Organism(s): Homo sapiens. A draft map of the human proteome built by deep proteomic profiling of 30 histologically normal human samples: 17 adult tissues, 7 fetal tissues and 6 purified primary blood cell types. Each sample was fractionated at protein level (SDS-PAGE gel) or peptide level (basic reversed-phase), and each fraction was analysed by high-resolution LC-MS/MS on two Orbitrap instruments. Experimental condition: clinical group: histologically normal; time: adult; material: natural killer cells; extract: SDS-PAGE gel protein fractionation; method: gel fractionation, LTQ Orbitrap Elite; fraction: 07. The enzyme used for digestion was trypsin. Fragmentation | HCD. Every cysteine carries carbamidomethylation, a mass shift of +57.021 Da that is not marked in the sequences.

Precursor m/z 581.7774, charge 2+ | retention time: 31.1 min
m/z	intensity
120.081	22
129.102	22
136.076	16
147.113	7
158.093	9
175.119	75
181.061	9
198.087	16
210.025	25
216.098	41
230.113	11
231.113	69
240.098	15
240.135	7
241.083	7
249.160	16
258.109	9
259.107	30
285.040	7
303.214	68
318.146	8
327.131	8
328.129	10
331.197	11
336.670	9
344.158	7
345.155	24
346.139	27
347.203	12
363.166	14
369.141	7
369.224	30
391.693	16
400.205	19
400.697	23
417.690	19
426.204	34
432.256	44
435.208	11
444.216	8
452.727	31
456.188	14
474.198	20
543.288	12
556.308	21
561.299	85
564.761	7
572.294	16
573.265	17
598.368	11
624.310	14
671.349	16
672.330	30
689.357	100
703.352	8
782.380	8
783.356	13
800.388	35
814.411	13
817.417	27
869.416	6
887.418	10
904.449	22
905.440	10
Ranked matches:
- (-17.03)-QFSQQEEKR [near certain, 99%]
Mods: cyclisation to pyroglutamate on the N-terminus | Calculated mass: 1161.5415 Da | Precursor error: -1.0 ppm | Share of listed intensity explained: 71% | Backbone bonds with an ion: 7 of 8 | Source protein: Serine/threonine-protein kinase 10 (STK10, O94804) | Precursor neutral mass: 1161.540 Da
Fragment ions:
120.081	22	immonium F
129.102	22	?
136.076	16	?
147.113	7	?
158.093	9	y1-NH3
175.119	75	y1
181.061	9	?
198.087	16	SQ-H2O internal
210.025	25	?
216.098	41	SQ internal
230.113	11	QE-CO internal
231.113	69	a2
240.098	15	QE-H2O internal
240.135	7	?
241.083	7	?
249.160	16	?
258.109	9	QE internal
259.107	30	b2
285.040	7	?
303.214	68	y2
318.146	8	a3
327.131	8	?
328.129	10	b3-H2O
331.197	11	?
336.670	9	y5-NH3^2
344.158	7	SQQ internal
345.155	24	FSQ-H2O internal
346.139	27	b3
347.203	12	?
363.166	14	FSQ internal
369.141	7	?
369.224	30	?
391.693	16	?
400.205	19	y6-H2O^2
400.697	23	y6-NH3^2
417.690	19	?
426.204	34	?
432.256	44	y3
435.208	11	?
444.216	8	y7-NH3^2
452.727	31	y7^2
456.188	14	b4-H2O
474.198	20	b4
543.288	12	y4-H2O
556.308	21	?
561.299	85	y4
564.761	7	?
572.294	16	?
573.265	17	parent-NH3^2
598.368	11	?
624.310	14	?
671.349	16	y5-H2O
672.330	30	y5-NH3
689.357	100	y5
703.352	8	?
782.380	8	?
783.356	13	?
800.388	35	y6-NH3
814.411	13	?
817.417	27	y6
869.416	6	?
887.418	10	y7-NH3
904.449	22	y7
905.440	10	?